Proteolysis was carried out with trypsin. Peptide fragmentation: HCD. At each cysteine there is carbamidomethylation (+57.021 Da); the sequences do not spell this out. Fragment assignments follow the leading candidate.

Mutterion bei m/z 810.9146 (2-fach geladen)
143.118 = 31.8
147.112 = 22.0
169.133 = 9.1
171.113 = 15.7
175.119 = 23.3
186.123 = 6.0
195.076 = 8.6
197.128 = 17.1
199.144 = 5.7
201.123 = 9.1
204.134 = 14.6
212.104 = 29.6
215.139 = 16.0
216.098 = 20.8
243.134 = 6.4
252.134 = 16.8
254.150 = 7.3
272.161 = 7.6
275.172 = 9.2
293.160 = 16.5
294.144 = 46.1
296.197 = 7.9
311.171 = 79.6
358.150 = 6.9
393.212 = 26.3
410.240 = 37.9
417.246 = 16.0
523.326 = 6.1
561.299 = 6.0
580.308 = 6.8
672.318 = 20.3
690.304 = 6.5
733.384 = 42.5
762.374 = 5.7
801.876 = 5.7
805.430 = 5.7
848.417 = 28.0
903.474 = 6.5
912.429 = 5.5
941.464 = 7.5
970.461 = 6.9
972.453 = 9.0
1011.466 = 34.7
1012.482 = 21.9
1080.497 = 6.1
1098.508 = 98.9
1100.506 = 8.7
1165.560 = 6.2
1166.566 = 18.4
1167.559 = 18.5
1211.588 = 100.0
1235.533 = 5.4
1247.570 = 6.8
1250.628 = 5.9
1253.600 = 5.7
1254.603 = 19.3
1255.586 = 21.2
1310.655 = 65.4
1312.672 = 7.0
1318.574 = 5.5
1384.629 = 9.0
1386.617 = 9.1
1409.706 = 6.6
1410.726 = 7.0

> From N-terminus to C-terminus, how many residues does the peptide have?
15 residues long.

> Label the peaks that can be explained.
175.119: y1 +R, 561.299: y5, 733.384: y7 +AT, 848.417: y8 +D, 1011.466: y9 +Y, 1098.508: y10 +S, 1211.588: y11 +L, 1310.655: y12 +V, 212.104: b2 +NP, 311.171: b3 +V, 410.240: b4 +V, 523.326: b5 +L, 1080.497: y10-H2O, 195.076: b2-NH3, 293.160: b3-H2O, 294.144: b3-NH3, 393.212: b4-NH3, 941.464: b9-H2O, 143.118: internal-GL-CO, 169.133: internal-PV-CO, 171.113: internal-GL, 197.128: internal-PV, 199.144: internal-VV, 201.123: internal-LS, 215.139: internal-LT, 254.150: internal-TGL-H2O, 272.161: internal-TGL, 296.197: internal-PVV

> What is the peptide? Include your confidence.
NPVVLSYDATGLTDR, 0.99

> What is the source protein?
Peptidase C1A papain C-terminal domain-containing protein (Bd3247, Q6MIB8, Bdellovibrio bacteriovorus), residues 339 to 353.

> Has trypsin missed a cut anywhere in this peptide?
Zero.